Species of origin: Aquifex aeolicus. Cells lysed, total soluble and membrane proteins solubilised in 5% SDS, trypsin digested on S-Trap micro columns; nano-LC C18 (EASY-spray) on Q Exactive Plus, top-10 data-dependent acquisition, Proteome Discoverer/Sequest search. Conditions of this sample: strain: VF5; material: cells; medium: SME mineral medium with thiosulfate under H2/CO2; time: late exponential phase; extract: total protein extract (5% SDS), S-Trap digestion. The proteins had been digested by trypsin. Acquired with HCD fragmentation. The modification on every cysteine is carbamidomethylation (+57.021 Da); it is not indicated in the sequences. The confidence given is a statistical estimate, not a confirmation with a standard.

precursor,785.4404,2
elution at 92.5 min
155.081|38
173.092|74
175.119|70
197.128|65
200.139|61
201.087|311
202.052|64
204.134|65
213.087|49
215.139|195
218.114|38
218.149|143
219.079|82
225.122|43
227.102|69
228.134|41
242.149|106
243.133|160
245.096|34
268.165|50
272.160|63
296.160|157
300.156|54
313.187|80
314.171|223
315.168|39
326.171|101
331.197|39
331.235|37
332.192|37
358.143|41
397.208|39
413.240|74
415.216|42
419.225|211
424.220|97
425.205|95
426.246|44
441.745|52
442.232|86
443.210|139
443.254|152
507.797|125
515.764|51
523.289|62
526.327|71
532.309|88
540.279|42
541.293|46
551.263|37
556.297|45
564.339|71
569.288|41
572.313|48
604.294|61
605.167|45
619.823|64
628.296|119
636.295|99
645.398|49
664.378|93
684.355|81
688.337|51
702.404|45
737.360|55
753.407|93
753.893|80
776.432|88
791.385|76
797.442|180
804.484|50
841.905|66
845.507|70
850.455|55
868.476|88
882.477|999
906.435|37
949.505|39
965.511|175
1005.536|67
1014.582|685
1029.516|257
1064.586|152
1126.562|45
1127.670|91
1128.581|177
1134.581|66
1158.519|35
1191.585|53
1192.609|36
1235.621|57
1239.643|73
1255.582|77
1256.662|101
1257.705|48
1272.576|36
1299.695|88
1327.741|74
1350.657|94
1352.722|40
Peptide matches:
  ELAELPSKEELIAK | 0.99
Chemical formula: C70H120N16O24
Precursor mass error: +0.1 ppm
Intensity explained: 32%
Bonds covered: 8 of 13
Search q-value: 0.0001
Protein: Large ribosomal subunit protein uL10 (rplJ, O67760)
Residues whose order the peaks leave open: E1-L2, P6-K8, A13-K14
Fragment assignments: 200.139 y2-H2O, 215.139 a2, 218.149 y2, 225.122 b2-H2O, 243.133 b2, 296.160 b3-H2O, 313.187 int. PSK, 314.171 b3, 331.235 y3, 415.216 a4, 425.205 b4-H2O, 443.210 b4, 507.797 y9²⁺, 556.297 b5, 564.339 y10²⁺, 664.378 y12²⁺, 684.355 int. PSKEEL, 702.404 y6, 776.432 prec-H2O²⁺, 850.455 b8-H2O, 868.476 b8, 1014.582 y9, 1126.562 b10, 1127.670 y10, 1239.643 b11, 1327.741 y12, 1352.722 b12
Looks chimeric with: EALQVM[Oxidation]PGGVNSPVR [z=2] - 175.119 y1, 201.087 b2, 442.232 b4, 541.293 b5, 572.313 y5, 688.337 b6, 882.477 y9, 1029.516 y10, 1128.581 y11